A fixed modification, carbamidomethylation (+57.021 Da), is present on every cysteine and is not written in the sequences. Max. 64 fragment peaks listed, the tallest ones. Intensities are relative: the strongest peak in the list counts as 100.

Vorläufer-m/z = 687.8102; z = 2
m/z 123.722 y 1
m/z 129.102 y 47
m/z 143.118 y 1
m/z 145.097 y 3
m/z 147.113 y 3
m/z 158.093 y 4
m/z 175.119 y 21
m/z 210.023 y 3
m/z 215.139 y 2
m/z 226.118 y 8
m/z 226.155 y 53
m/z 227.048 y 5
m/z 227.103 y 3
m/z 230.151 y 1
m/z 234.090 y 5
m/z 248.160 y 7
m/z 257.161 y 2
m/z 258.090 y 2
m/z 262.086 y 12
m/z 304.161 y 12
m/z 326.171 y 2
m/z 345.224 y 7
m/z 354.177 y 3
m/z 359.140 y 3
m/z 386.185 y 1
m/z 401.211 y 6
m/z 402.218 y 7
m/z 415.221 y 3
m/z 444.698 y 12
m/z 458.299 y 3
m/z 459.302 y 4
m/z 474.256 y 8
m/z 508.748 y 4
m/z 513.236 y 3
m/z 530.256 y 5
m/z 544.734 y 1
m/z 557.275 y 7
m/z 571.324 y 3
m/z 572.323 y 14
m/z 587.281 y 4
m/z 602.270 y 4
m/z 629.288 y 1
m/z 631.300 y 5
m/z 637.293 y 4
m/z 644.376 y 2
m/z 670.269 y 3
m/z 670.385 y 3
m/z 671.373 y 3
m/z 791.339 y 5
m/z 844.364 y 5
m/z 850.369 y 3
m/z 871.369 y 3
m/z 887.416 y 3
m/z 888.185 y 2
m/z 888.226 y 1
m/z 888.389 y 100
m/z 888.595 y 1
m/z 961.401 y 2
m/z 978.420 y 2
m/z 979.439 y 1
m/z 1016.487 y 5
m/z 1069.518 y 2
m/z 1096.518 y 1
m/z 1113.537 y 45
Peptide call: TCPKPCTPEER
How sure: 0.99
Also possible: none found
Elemental formula: C55H91N17O20S2; Monoisotopic mass: 1373.6068 Da; Precursor mass error: -0.7 ppm; Intensity explained: 63%; Cleavages seen: 9 of 10; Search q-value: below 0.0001; Protein: Mucin-2 (Fcgbpl1, E9PVG8); Residues: 1826-1836; Species: Mus musculus
Fragment ions: [(175.119, "y1+ +R"), (304.161, "y2+ +E"), (530.256, "y4+ +PE"), (631.300, "y5+ +T"), (791.339, "y6+ +C"), (888.389, "y7+ +P"), (444.698, "y7++"), (1016.487, "y8+ +K"), (508.748, "y8++"), (1113.537, "y9+ +P"), (557.275, "y9++"), (637.293, "y10++ +C"), (262.086, "b2+ +TC"), (359.140, "b3+ +P"), (158.093, "y1-NH3+"), (513.236, "y4-NH3+"), (871.369, "y7-NH3+"), (1096.518, "y9-NH3+"), (234.090, "a2+"), (226.155, "PK internal"), (227.103, "PE internal"), (258.090, "CP internal"), (386.185, "CPK internal")]

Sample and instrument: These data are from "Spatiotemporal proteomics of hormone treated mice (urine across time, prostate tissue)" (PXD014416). The sample was taken from Mus musculus. Recorded for this sample: material: prostate; treatment: untreated; time: 8 weeks. The sample was digested using trypsin. Spectra were recorded on Q Exactive using HCD fragmentation.